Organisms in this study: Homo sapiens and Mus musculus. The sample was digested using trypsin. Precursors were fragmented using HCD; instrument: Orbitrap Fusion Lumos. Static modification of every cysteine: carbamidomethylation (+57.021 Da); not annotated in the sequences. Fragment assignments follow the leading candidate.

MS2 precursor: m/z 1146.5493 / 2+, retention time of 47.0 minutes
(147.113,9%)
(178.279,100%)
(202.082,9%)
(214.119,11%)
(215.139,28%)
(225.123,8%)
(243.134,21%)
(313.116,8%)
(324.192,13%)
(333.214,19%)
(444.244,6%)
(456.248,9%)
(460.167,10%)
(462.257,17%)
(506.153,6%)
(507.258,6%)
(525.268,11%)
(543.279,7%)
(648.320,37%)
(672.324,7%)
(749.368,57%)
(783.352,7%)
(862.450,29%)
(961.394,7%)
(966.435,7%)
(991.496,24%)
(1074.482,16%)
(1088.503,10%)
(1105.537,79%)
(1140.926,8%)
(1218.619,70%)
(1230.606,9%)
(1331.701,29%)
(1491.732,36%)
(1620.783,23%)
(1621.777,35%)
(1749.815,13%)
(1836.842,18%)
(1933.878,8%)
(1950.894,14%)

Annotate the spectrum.
147.113 -> y1, 333.214 -> y3, 462.257 -> y4, 648.320 -> y6, 749.368 -> y7, 862.450 -> y8, 991.496 -> y9, 1105.537 -> y10, 1218.619 -> y11, 1331.701 -> y12, 1491.732 -> y13, 1620.783 -> y14, 1749.815 -> y15, 1836.842 -> y16, 1950.894 -> y17, 243.134 -> b2, 456.248 -> b4, 543.279 -> b5, 672.324 -> b6, 961.394 -> b8, 1074.482 -> b9, 444.244 -> y4-18, 1088.503 -> y10-17, 1933.878 -> y17-17, 225.123 -> b2-18, 324.192 -> b3-18, 525.268 -> b5-18, 783.352 -> b7-18, 215.139 -> a2, 202.082 -> int NS, 214.119 -> int VN, 460.167 -> int NSEE, 506.153 -> int SEEC, 1621.777 -> y14 M+1

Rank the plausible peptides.
EIVNSEECIINEITGEESVK, almost certain, 99%

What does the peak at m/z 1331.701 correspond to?
m/z: 1331.701 | Ion: y12 | Description: the last 12 residues (IINEITGEESVK), charge 1+

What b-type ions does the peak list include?
b2, b4, b5, b6, b8 and b9.

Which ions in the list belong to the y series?
y1, y3, y4, y6, y7, y8, y9, y10, y11, y12, y13, y14, y15, y16 and y17.

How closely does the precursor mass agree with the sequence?
The mass error is +0.1 ppm, as the calculated m/z is 1146.5492.